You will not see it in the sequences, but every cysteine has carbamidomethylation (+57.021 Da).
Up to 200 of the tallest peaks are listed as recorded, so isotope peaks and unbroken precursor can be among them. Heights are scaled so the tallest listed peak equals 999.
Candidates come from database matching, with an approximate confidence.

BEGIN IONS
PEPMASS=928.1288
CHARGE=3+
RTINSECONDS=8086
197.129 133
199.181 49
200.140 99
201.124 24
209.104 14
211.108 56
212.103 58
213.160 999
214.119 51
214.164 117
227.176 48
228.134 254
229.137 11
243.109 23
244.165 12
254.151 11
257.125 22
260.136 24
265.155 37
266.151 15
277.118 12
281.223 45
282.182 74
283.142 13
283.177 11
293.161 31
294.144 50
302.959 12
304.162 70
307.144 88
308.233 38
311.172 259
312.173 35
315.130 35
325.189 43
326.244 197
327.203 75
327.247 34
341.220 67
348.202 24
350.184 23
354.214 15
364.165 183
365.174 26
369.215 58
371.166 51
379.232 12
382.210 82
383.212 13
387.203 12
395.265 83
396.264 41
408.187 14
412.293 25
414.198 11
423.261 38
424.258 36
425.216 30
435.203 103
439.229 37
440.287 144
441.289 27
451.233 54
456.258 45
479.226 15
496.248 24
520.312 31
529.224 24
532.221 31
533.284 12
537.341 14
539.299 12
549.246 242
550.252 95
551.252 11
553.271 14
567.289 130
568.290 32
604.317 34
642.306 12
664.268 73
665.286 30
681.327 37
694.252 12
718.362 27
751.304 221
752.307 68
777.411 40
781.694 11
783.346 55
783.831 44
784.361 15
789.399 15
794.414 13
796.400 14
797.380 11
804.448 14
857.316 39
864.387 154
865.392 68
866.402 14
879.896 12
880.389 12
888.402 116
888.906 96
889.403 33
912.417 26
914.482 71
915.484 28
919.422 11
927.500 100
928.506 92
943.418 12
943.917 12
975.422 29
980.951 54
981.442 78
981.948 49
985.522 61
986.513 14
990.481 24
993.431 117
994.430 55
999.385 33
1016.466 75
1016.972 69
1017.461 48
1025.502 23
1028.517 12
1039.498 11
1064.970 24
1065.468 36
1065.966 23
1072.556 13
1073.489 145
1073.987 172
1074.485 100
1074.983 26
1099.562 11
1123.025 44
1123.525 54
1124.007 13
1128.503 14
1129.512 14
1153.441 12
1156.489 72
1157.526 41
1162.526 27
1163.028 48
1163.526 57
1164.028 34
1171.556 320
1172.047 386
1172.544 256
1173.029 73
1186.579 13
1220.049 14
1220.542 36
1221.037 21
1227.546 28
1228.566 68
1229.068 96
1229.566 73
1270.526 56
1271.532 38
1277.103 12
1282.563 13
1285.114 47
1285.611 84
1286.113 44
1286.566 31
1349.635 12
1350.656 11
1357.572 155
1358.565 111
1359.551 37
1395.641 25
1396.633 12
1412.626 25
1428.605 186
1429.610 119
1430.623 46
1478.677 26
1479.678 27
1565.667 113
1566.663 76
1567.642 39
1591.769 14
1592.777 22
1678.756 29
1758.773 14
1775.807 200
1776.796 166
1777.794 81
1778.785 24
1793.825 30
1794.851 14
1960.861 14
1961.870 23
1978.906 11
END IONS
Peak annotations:
* 307.144 = y2
* 364.165 = y3
* 435.203 = y4
* 549.246 = y5
* 664.268 = y6
* 751.304 = y7
* 864.387 = y8
* 993.431 = y9
* 1156.489 = y10
* 1270.526 = y11
* 1357.572 = y12
* 1428.605 = y13
* 1565.667 = y14
* 783.346 = y14++
* 1678.756 = y15
* 1775.807 = y16
* 888.402 = y16++
* 1960.861 = y18
* 980.951 = y18++
* 1016.466 = y19++
* 1073.489 = y20++
* 1123.025 = y21++
* 1171.556 = y22++
* 1228.566 = y23++
* 1285.114 = y24++
* 213.160 = b2
* 326.244 = b3
* 440.287 = b4
* 537.341 = b5
* 532.221 = y5-NH3
* 975.422 = y9-H2O
* 1758.773 = y16-NH3
* 879.896 = y16-NH3++
* 943.418 = y17-H2O++
* 1064.970 = y20-NH3++
* 1163.028 = y22-NH3++
* 1220.049 = y23-NH3++
* 308.233 = b3-H2O
* 423.261 = b4-NH3
* 520.312 = b5-NH3
* 412.293 = a4
* 197.129 = int(PV)
* 199.181 = int(IL-CO)
* 200.140 = int(LN-CO)
* 201.124 = int(LS)
* 209.104 = int(HA)
* 212.103 = int(NP)
* 214.119 = int(VN)
* 227.176 = int(IL)
* 228.134 = int(LN)
* 243.109 = int(NAG)
* 257.125 = int(AGQ)
* 283.142 = int(GQP)
* 311.172 = int(NPV)
* 325.189 = int(LNP)
* 341.220 = int(ILN)
* 348.202 = int(PLH)
* 371.166 = int(NAGQ)
* 382.210 = int(PVNA)
* 424.258 = int(LNPV)
* 425.216 = int(NPVN)
* 439.229 = int(PVNAG)
* 567.289 = int(PVNAGQ)
* 214.164 = b2 isotope
* 229.137 = int(LN) isotope
* 312.173 = int(NPV) isotope
* 327.247 = b3 isotope
* 383.212 = int(PVNA) isotope
* 441.289 = b4 isotope
* 550.252 = y5 isotope
* 551.252 = y5 2nd isotope
* 568.290 = int(PVNAGQ) isotope
* 752.307 = y7 isotope
* 865.392 = y8 isotope
* 866.402 = y8 2nd isotope
* 888.906 = y16++ isotope
* 889.403 = y16++ 2nd isotope
* 943.917 = y17-H2O++ isotope
* 994.430 = y9 isotope
* 1016.972 = y19++ isotope
* 1065.468 = y20-NH3++ isotope
* 1065.966 = y20-NH3++ 2nd isotope
* 1073.987 = y20++ isotope
* 1074.485 = y20++ 2nd isotope
* 1074.983 = y20++ 3rd isotope
* 1123.525 = y21++ isotope
* 1163.526 = y22-NH3++ isotope
* 1164.028 = y22-NH3++ 2nd isotope
* 1172.047 = y22++ isotope
* 1172.544 = y22++ 2nd isotope
* 1220.542 = y23-NH3++ isotope
* 1221.037 = y23-NH3++ 2nd isotope
* 1229.068 = y23++ isotope
* 1229.566 = y23++ 2nd isotope
* 1271.532 = y11 isotope
* 1285.611 = y24++ isotope
* 1286.113 = y24++ 2nd isotope
* 1358.565 = y12 isotope
* 1429.610 = y13 isotope
* 1430.623 = y13 2nd isotope
* 1566.663 = y14 isotope
* 1776.796 = y16 isotope
* 1777.794 = y16 2nd isotope
* 1778.785 = y16 3rd isotope
* 1961.870 = y18 isotope
Potential peptides: {"VILNPVNAGQPLHASNYELSDNAGCK isolated at M+1": "90%"}
Chemical formula: C119H189N35O40S; Calculated mass: 2780.3552 Da; Intensity explained: 77%; From protein: Inositol 1,4,5-trisphosphate-gated calcium channel ITPR3 (ITPR3, Q14573); Position in protein: 183-208; Precursor neutral mass: 2781.365 Da (M+1 peak); Stretches of unproven order: V1-I2, G9-Q10, C25-K26

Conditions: The sample comes from Homo sapiens. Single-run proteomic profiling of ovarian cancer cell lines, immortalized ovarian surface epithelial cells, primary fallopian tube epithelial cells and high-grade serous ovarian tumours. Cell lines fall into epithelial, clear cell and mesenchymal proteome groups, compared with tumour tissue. Conditions of this sample: material: cell line; strain: OVCAR5. The digestion used trypsin. For these spectra the fragmentation method was HCD.